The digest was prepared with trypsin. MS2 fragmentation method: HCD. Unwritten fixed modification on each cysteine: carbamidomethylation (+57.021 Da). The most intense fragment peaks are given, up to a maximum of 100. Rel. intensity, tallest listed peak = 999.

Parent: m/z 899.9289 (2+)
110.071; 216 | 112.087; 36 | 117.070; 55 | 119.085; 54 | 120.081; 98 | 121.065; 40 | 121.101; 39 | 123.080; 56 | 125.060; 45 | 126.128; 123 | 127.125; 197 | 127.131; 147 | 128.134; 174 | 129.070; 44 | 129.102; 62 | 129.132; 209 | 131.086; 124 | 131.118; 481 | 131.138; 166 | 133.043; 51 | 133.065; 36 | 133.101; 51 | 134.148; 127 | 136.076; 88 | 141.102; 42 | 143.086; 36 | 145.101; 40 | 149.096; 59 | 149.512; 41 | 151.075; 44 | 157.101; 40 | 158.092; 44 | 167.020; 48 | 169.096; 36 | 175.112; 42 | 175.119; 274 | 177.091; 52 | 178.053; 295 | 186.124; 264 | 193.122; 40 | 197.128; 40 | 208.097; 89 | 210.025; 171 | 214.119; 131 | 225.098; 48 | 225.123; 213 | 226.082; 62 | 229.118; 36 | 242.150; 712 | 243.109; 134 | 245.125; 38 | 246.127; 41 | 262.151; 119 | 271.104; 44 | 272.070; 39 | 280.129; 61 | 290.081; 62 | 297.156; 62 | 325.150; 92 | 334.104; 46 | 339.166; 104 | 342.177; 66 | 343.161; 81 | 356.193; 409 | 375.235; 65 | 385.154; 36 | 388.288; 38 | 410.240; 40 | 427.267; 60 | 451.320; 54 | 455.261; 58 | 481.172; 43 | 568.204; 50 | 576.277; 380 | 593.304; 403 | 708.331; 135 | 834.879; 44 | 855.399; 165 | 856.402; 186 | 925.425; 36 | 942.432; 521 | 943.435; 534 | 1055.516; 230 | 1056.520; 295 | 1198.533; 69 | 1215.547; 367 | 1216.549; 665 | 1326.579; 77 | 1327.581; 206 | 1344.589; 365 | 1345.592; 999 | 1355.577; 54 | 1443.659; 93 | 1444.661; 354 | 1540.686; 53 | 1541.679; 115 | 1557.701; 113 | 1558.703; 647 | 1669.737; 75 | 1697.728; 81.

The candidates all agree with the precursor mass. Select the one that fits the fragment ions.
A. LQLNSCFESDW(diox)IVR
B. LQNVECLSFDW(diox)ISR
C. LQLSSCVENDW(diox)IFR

B, that is, LQNVECLSFDW(diox)ISR.

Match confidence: 90%
Interpreted peaks: {"R-NH3 immonium": 112.087, "F immonium": 120.081, "C(cam) immonium": 133.043, "y1-NH3": 158.092, "y1": 175.119, "b2-NH3": 225.123, "b2": 242.150, "y2-NH3": 245.125, "y2": 262.151, "int(NVE-H2O)": 325.150, "b3-NH3": 339.166, "int(QNV)": 342.177, "int(NVE)": 343.161, "b3": 356.193, "y3": 375.235, "a4": 427.267, "b4": 455.261, "int(FDW(diox))": 481.172, "int(SFDW(diox))": 568.204, "y4-NH3": 576.277, "y4": 593.304, "y5": 708.331, "y6": 855.399, "y7": 942.432, "y7 iso1": 943.435, "y8": 1055.516, "y8 iso1": 1056.520, "y9": 1215.547, "y10-H2O": 1326.579, "y10": 1344.589, "y11": 1443.659, "y12-NH3": 1540.686, "y12": 1557.701}